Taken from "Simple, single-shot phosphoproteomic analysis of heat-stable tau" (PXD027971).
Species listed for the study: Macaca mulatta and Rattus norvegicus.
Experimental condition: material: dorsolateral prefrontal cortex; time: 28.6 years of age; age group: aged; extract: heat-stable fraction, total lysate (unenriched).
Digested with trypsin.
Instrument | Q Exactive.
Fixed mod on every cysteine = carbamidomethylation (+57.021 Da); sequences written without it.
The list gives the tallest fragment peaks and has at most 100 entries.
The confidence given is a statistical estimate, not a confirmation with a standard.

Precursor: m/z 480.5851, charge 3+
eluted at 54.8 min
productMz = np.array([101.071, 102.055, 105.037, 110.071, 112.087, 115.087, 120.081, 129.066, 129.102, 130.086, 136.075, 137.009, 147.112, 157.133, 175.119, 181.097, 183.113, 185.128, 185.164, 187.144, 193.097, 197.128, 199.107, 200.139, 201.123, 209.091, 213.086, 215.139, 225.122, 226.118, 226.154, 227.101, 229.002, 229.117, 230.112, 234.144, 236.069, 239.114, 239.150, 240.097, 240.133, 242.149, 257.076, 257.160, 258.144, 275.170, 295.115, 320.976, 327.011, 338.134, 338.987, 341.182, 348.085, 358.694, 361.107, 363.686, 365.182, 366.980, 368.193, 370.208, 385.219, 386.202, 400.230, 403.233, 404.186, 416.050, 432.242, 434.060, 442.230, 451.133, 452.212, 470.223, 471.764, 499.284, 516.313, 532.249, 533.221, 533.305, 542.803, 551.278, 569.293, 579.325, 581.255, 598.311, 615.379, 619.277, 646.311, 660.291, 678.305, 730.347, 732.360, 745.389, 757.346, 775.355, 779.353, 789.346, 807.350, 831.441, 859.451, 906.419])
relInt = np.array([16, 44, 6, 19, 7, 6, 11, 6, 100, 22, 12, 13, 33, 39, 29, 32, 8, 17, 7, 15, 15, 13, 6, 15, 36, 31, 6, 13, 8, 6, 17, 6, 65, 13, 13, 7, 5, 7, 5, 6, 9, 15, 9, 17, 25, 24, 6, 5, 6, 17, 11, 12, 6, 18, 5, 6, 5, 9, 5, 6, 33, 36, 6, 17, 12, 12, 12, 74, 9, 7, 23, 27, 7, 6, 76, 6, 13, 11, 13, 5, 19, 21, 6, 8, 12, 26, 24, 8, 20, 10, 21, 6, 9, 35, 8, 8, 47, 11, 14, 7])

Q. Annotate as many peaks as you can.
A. Q immonium = 101.071, a1 = 102.055, y1-H2O = 129.102, y1-NH3 = 130.086, y1 = 147.112, a2 = 199.107, b2-H2O = 209.091, b2 = 227.101, y2-H2O = 257.160, y2-NH3 = 258.144, y2 = 275.170, b3-H2O = 338.134, internal PKD = 341.182, internal LQQ = 370.208, y3-H2O = 385.219, y3-NH3 = 386.202, y3 = 403.233, internal EPKD = 470.223, y4-NH3 = 499.284, y4 = 516.313, y9^2 = 542.803, internal PKDEV = 569.293, y5 = 615.379, b6-H2O = 678.305, b7-H2O = 807.350, y7 = 859.451, b8-H2O = 906.419

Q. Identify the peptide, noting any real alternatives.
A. EPEPKDEVLQQK
Est. probability: 99%
Competing matches: nothing close

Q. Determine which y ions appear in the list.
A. y1, y2, y3, y4, y5, y7 and y9.

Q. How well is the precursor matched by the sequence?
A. Using the theoretical m/z of 480.5841, one obtains an error of +2.1 ppm.